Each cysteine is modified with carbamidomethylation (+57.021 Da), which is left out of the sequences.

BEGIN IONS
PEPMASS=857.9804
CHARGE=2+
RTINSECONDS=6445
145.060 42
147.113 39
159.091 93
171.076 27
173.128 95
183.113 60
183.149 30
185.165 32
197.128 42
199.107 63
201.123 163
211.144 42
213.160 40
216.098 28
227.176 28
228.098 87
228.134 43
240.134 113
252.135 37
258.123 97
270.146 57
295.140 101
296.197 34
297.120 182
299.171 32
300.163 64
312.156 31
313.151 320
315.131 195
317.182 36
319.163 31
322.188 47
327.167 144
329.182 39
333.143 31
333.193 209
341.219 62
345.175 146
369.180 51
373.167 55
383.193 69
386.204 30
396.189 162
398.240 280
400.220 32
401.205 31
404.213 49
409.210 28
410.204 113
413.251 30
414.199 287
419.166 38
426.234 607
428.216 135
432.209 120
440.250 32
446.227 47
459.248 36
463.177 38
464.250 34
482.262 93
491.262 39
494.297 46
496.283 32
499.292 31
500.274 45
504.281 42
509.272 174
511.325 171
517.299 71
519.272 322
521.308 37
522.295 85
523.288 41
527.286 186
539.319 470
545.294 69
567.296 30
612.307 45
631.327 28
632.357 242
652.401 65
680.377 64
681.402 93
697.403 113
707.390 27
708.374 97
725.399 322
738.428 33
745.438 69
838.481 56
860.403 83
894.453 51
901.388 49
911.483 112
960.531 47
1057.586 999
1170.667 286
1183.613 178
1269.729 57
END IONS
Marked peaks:
ion	m/z
y1	147.113
y2	333.193
y3	519.272
y4	632.357
y5	745.438
y7	960.531
y8	1057.586
y9	1170.667
y10	1269.729
b2	201.123
b4	345.175
b5	446.227
b6	545.294
b2-H2O	183.113
b3-H2O	240.134
b4-H2O	327.167
b5-H2O	428.216
b6-H2O	527.286
a2	173.128
a4	317.182
a6	517.299
int. PTN-H2O	295.140
int. PTN	313.151
int. TNI	329.182
int. SGST	333.143
int. NIL	341.219
int. IPTN	426.234
int. PTNIL	539.319
int. PTNILW	725.399
W immonium	159.091
Candidates:
1) LSGSTVIPTNILWWK, almost certain
Modified residues: none
Chemical formula: C82H127N19O21
Intensity explained: 54%
Backbone bonds with an ion: 11 of 14
Neutral mass: 1713.946 Da
Residues the ladder does not order: L1-S2, G3-S4, T9-N10

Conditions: Sample conditions: organism: Cuerna striata; material: spermatostyles (pooled from several males); extract: SDS-PAGE gel slice, in-gel tryptic digest; fraction: gel slice 2. Protease: trypsin. The data come from Orbitrap Fusion Lumos.